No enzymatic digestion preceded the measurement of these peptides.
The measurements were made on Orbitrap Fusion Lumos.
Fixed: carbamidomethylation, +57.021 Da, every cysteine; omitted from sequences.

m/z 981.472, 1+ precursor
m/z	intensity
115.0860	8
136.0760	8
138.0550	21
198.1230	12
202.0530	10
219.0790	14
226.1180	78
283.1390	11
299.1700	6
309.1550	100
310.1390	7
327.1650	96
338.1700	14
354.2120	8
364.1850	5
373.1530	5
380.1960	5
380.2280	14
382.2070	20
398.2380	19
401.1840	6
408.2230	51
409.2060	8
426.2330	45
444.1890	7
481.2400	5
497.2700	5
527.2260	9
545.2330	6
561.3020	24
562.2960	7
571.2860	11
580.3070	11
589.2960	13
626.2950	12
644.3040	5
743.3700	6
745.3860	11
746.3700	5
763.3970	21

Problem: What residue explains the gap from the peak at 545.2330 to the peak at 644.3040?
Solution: Measured gap 99.0710 versus residue mass 99.0684: a match to valine (V).

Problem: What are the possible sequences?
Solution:
1. AM[Oxidation]PQTVYGV	0.99

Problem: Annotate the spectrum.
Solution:
- y3, 338.1700
- y7, 763.3970
- b2, 219.0790
- b4, 444.1890
- b5, 545.2330
- b6, 644.3040
- y7-H2O, 745.3860
- y7-NH3, 746.3700
- b5-CH4SO, 481.2400
- b5-H2O, 527.2260
- b6-CH4SO, 580.3070
- b6-H2O, 626.2950
- b7-CH4SO, 743.3700
- immonium Y, 136.0760